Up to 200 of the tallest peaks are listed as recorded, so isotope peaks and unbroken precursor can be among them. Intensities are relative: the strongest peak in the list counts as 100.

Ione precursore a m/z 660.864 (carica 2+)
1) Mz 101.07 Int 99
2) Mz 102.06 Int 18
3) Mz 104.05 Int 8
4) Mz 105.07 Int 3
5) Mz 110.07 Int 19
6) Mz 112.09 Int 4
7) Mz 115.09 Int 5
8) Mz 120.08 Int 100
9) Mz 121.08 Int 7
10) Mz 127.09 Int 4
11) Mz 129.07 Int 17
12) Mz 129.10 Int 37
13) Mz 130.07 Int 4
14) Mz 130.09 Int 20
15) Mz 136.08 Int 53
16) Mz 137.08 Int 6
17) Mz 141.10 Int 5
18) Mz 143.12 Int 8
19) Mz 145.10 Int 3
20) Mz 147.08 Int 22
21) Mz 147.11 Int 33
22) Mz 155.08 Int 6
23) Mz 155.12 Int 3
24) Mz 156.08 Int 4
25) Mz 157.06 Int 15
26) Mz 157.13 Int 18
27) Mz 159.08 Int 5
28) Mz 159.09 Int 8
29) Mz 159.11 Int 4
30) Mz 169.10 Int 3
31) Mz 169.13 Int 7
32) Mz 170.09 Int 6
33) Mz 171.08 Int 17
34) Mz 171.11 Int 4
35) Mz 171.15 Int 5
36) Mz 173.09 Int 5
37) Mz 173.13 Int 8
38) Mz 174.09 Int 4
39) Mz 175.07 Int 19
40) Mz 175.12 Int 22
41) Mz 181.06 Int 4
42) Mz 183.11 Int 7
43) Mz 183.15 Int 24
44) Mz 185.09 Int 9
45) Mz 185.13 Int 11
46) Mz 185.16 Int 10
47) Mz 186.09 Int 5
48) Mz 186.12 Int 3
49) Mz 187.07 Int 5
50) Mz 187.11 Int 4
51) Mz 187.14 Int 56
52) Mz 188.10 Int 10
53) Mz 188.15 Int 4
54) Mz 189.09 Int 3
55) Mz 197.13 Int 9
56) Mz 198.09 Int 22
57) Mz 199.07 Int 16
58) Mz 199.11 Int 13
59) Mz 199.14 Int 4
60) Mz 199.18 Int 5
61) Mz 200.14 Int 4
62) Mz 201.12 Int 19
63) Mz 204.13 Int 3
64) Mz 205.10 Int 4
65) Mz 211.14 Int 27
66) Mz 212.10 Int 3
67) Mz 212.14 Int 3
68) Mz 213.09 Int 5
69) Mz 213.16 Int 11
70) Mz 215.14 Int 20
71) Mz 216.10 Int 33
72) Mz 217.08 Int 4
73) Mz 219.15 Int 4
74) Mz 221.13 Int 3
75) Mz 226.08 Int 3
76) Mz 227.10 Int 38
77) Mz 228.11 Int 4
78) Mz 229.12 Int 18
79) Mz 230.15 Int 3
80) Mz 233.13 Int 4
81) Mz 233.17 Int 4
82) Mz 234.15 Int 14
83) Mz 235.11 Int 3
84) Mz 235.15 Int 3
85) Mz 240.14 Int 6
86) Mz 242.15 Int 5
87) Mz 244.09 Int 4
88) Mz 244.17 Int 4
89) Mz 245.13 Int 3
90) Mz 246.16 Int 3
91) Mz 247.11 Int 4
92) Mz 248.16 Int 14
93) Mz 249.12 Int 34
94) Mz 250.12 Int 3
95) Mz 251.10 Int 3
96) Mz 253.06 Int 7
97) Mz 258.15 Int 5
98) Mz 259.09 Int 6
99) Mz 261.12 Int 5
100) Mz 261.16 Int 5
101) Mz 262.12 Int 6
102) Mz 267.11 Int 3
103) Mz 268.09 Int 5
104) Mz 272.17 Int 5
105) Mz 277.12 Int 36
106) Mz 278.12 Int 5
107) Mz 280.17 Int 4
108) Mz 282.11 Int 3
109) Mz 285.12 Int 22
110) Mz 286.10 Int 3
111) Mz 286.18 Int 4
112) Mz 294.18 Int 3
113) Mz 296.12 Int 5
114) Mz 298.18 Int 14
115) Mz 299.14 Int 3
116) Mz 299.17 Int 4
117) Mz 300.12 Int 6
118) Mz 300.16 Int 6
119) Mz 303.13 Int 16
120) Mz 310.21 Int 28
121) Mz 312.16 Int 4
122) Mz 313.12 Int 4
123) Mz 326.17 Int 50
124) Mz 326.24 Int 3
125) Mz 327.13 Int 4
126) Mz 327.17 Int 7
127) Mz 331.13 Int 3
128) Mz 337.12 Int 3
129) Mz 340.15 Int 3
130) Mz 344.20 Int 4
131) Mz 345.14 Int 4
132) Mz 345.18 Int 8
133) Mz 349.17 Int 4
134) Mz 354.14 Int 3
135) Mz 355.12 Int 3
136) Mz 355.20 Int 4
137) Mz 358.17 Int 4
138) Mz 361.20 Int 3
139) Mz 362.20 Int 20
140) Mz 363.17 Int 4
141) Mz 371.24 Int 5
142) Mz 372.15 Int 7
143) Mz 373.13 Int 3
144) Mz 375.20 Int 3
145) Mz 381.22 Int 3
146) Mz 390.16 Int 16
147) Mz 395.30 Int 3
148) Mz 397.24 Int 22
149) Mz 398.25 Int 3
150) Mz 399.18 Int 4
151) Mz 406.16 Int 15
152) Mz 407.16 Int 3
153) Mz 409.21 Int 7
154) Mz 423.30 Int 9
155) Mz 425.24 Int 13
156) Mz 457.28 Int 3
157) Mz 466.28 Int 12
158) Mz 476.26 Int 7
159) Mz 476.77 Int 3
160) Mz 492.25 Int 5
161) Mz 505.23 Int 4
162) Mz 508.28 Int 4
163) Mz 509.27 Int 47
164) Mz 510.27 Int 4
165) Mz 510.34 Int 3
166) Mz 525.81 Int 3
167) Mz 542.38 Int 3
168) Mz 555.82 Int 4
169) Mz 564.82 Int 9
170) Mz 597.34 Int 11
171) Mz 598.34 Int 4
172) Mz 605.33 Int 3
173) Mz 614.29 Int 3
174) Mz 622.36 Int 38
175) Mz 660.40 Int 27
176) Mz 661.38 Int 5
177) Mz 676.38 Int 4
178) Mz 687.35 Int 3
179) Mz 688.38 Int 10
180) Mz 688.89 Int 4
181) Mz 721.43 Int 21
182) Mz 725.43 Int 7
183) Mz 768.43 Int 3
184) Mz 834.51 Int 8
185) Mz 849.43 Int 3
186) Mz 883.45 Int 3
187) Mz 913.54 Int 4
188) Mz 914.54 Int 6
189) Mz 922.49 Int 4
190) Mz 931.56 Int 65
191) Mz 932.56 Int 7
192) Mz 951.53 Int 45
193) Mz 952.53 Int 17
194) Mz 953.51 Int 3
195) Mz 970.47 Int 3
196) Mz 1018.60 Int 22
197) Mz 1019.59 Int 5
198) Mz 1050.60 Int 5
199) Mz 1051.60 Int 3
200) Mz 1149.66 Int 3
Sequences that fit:
1. SSQSPLVIFNTK [99%]
PTMs: none
Chemical formula: C59H97N15O19
Explained intensity: 38%
Bond coverage: 10 of 11
Taxon: Caenorhabditis elegans
Observed mass: 1319.713 Da
Peak annotations:
101.07: imm(Q)
120.08: imm(F)
121.08: imm(F) isotope
129.10: y1-H2O
130.09: y1-NH3
147.08: a2
147.11: y1
157.06: b2-H2O
175.07: b2
230.15: y2-H2O
248.16: y2
280.17: int SPL-H2O
285.12: b3-H2O
286.10: b3-NH3
298.18: int SPL
303.13: b3
310.21: int PLV
344.20: y3-H2O
345.18: y3-NH3
362.20: y3
363.17: int FNT
372.15: b4-H2O
373.13: b4-NH3
375.20: int IFN
390.16: b4
397.24: int SPLV
398.25: int SPLV isotope
423.30: int PLVI
457.28: y8-H2O(2+)
466.28: y8(2+)
492.25: y4-NH3
509.27: y4
564.82: y10-H2O(2+)
605.33: y5-NH3
622.36: y5
721.43: y6
834.51: y7
914.54: y8-NH3
931.56: y8
1018.60: y9

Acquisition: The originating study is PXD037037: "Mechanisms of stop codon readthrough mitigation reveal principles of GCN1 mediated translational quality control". The study covers Caenorhabditis elegans and Homo sapiens. Protease for the digest: trypsin. For these measurements the instrument was Q Exactive HF and fragmentation was done by HCD.